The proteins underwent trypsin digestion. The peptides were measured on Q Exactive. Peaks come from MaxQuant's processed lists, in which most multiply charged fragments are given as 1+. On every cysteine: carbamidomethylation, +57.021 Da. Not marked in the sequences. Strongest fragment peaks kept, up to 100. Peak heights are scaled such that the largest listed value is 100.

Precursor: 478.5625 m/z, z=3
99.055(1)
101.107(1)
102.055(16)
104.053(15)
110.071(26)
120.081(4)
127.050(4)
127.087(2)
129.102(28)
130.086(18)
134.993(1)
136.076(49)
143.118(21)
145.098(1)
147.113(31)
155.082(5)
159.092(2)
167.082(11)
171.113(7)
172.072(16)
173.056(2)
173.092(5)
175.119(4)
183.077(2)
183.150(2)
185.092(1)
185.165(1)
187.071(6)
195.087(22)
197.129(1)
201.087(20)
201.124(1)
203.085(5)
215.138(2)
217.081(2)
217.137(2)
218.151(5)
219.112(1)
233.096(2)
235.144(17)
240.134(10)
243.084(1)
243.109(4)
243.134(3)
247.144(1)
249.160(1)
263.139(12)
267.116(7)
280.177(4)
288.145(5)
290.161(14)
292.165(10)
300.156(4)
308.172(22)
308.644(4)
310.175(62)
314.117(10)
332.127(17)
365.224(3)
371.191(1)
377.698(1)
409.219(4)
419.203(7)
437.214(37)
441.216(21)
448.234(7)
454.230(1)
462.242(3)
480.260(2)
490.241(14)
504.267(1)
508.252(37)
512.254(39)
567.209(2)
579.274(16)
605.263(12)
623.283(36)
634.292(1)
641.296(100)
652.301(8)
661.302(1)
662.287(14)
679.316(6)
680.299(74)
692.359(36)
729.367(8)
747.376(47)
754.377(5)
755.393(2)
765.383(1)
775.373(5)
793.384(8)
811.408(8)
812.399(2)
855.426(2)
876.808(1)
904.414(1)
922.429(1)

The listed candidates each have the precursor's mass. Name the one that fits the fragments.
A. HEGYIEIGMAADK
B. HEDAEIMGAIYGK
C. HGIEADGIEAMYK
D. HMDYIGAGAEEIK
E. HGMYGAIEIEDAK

Candidate C.

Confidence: 99%
Fragment ions: 147.113: y1 | 310.175: y2 | 441.216: y3 | 512.254: y4 | 641.296: y5 | 754.377: y6 | 811.408: y7 | 195.087: b2 | 308.172: b3 | 437.214: b4 | 219.112: b4++ | 508.252: b5 | 623.283: b6 | 680.299: b7 | 793.384: b8 | 922.429: b9 | 129.102: y1-H2O | 130.086: y1-NH3 | 292.165: y2-H2O | 290.161: b3-H2O | 419.203: b4-H2O | 490.241: b5-H2O | 605.263: b6-H2O | 662.287: b7-H2O | 775.373: b8-H2O | 904.414: b9-H2O | 280.177: a3 | 409.219: a4 | 480.260: a5 | 652.301: a7 | 765.383: a8 | 143.118: GI-CO internal | 171.113: GI internal | 173.056: DG internal | 173.092: EA-CO internal | 183.077: EA-H2O internal | 187.071: AD internal | 201.087: EA internal | 203.085: AM internal | 215.138: IE-CO internal | 243.134: IE internal | 300.156: GIE internal | 314.117: EAM-H2O internal | 332.127: EAM internal | 371.191: GIEA internal | 101.107: imm(K) | 102.055: imm(E) | 104.053: imm(M) | 110.071: imm(H) | 136.076: imm(Y)